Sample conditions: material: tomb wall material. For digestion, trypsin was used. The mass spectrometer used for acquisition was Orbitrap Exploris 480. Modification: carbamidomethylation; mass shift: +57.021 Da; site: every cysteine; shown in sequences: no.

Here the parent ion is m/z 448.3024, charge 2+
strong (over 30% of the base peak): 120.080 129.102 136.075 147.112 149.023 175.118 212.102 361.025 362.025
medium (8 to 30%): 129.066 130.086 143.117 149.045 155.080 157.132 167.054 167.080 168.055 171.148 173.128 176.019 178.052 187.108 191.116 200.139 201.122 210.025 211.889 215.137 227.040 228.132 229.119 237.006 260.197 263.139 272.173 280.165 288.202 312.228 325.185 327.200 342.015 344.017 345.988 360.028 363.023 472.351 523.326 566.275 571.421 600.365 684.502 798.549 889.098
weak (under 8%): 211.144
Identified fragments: y1 +K at 147.112, y2 +I at 260.197, y4 +VL at 472.351, y5 +V at 571.421, y6 +I at 684.502, y7 +N at 798.549, b2 +PN at 212.102, b3 +I at 325.185, b5 +VV at 523.326, y1-18 at 129.102, y1-17 at 130.086
Peptide call: PNIVVLIK
How sure: near certain
Formula: C43H78N10O10
Theoretical neutral mass: 894.5902 Da
Error: +0.0 ppm
Cleavages seen: 7 of 7